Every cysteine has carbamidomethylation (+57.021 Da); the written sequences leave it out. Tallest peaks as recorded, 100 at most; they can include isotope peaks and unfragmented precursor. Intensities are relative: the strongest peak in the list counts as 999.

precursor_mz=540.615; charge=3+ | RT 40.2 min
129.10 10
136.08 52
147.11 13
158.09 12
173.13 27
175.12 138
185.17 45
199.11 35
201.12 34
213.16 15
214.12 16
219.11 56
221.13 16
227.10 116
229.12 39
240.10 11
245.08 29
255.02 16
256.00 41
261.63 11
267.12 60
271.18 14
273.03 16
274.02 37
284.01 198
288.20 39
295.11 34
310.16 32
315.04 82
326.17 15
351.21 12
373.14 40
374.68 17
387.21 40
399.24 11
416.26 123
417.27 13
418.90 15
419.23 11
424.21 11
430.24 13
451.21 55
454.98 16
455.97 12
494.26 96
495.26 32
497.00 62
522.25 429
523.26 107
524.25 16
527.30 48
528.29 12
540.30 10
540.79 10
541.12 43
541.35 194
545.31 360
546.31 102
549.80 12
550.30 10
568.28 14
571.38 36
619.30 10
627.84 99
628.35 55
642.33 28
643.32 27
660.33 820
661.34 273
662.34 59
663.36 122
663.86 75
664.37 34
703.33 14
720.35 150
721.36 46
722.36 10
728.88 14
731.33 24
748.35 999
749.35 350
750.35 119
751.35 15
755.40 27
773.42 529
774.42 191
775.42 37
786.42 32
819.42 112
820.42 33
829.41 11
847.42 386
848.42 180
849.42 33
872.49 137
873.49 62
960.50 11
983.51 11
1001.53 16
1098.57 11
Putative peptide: RYMAPEVLDEQIR
How sure: 0.99
Close rivals: none
PTMs: none | Share of listed intensity explained: 83% | Backbone bonds with an ion: 10 of 12 | From protein: Activin receptor type-1-like (ACVRL1, P37023) | Location: 374-386 | Residues whose order the peaks leave open: R1-M3
Fragment annotation:
m/z 136.08: imm. Y
m/z 158.09: y_1-NH3
m/z 175.12: y_1
m/z 185.17: int VL-CO
m/z 199.11: int PE-CO
m/z 201.12: int EV-CO
m/z 213.16: int VL
m/z 227.10: int PE
m/z 229.12: int EV
m/z 245.08: int DE
m/z 261.63: b_4²⁺
m/z 267.12: int YM-CO
m/z 271.18: y_2-NH3
m/z 288.20: y_2
m/z 295.11: int YM
m/z 310.16: b_5²⁺
m/z 326.17: int PEV
m/z 373.14: int DEQ
m/z 374.68: b_6²⁺
m/z 387.21: y_6²⁺
m/z 399.24: y_3-NH3
m/z 416.26: y_3
m/z 417.27: y_3 M+1
m/z 424.21: b_7²⁺
m/z 451.21: b_3
m/z 494.26: a_4
m/z 495.26: a_4 M+1
m/z 522.25: b_4
m/z 523.26: b_4 M+1
m/z 527.30: y_4-H2O
m/z 528.29: y_4-NH3
m/z 545.31: y_4
m/z 546.31: y_4 M+1
m/z 549.80: y_9²⁺
m/z 550.30: y_9²⁺ M+1
m/z 619.30: b_5
m/z 642.33: y_5-H2O
m/z 643.32: y_5-NH3
m/z 660.33: y_5
m/z 661.34: y_5 M+1
m/z 662.34: y_5 M+2
m/z 720.35: a_6
m/z 721.36: a_6 M+1
m/z 722.36: a_6 M+2
m/z 731.33: b_6-NH3
m/z 748.35: b_6
m/z 749.35: b_6 M+1
m/z 750.35: b_6 M+2
m/z 751.35: b_6 M+3
m/z 755.40: y_6-H2O
m/z 773.42: y_6
m/z 774.42: y_6 M+1
m/z 775.42: y_6 M+2
m/z 819.42: a_7
m/z 820.42: a_7 M+1
m/z 829.41: b_7-H2O
m/z 847.42: b_7
m/z 848.42: b_7 M+1
m/z 849.42: b_7 M+2
m/z 872.49: y_7
m/z 873.49: y_7 M+1
m/z 960.50: b_8
m/z 983.51: y_8-H2O
m/z 1001.53: y_8
m/z 1098.57: y_9

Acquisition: The biological source of the sample is Homo sapiens. Digestion was done with trypsin. Fragmentation by HCD.